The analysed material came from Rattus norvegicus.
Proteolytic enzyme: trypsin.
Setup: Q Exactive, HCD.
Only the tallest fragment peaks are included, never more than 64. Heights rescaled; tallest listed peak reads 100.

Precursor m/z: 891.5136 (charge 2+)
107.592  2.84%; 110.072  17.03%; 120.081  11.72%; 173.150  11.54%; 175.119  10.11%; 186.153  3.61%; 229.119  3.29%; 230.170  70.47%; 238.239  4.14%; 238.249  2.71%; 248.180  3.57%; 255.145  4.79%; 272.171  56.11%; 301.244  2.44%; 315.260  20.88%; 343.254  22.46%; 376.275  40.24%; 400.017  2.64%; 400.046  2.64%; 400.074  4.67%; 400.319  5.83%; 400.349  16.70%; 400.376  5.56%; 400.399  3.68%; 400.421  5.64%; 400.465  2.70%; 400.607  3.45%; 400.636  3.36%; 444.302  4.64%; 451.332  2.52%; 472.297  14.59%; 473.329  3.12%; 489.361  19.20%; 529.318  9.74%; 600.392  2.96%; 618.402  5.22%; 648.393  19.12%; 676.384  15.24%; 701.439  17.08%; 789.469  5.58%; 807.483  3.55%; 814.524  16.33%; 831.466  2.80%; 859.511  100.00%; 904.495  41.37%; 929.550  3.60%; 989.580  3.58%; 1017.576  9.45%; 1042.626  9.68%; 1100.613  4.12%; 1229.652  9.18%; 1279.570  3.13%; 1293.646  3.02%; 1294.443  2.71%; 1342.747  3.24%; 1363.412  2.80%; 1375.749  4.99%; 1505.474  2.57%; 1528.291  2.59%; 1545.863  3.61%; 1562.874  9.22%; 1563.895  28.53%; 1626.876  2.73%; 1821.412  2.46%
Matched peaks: {"120.081": "immonium F", "230.170": "intact tag", "315.260": "a1", "343.254": "b1", "376.275": "y1", "444.302": "a2", "472.297": "b2", "489.361": "y2", "529.318": "b3", "600.392": "y3-H2O", "618.402": "y3", "648.393": "a4", "676.384": "b4", "701.439": "y4-CH4SO", "789.469": "b5", "814.524": "y5-CH4SO", "859.511": "prec-CH4SO(2+)", "904.495": "b6", "929.550": "y6-CH4SO", "989.580": "a7", "1017.576": "b7", "1042.626": "y7-CH4SO", "1100.613": "b8-CH4SO", "1229.652": "b9-CH4SO", "1342.747": "b10-CH4SO"}
Likeliest peptide: [TMT6plex]-IEGFLDIM[Oxidation]EIK[TMT6plex]
ID confidence: firm
PTMs: a TMT 6/10/11-plex tag on the N-terminus, oxidation on M8 and a TMT 6/10/11-plex tag on K11 | Precursor error: +4.3 ppm | Intensity explained: 65% | Bond coverage: 10 of 10 | Source protein: 1-phosphatidylinositol 4,5-bisphosphate phosphodiesterase gamma-2 (Plcg2, P24135) | Organism: Rattus norvegicus